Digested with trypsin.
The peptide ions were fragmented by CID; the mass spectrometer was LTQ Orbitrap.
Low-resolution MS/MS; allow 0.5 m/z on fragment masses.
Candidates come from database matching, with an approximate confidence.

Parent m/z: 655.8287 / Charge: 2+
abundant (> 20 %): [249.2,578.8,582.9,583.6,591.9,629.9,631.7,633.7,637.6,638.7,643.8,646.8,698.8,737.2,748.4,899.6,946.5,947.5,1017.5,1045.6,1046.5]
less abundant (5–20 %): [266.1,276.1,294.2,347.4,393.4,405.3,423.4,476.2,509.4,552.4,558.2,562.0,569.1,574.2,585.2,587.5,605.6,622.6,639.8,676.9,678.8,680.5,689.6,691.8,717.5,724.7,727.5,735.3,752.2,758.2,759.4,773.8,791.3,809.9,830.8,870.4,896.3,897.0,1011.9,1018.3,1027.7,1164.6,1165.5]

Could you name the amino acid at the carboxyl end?
Lysine [K].

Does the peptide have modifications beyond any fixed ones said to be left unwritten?
No, nothing to report.

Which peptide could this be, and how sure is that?
* HQVHEKEEFK | confident

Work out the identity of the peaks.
[(294.2, "y(2)"), (680.5, "y(5)"), (946.5, "y(7)"), (1045.6, "y(8)"), (587.5, "y(9)^2"), (266.1, "b(2)"), (1017.5, "b(8)"), (1164.6, "b(9)"), (582.9, "b(9)^2"), (276.1, "y(2)-H2O"), (249.2, "b(2)-NH3"), (870.4, "b(7)-H2O"), (405.3, "y(6)^2 or y(3)-H2O"), (646.8, "precursor-H2O^2"), (947.5, "y(7) M+1"), (1018.3, "b(8) M+1"), (1046.5, "y(8) M+1")]

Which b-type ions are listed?
b2, b8 and b9.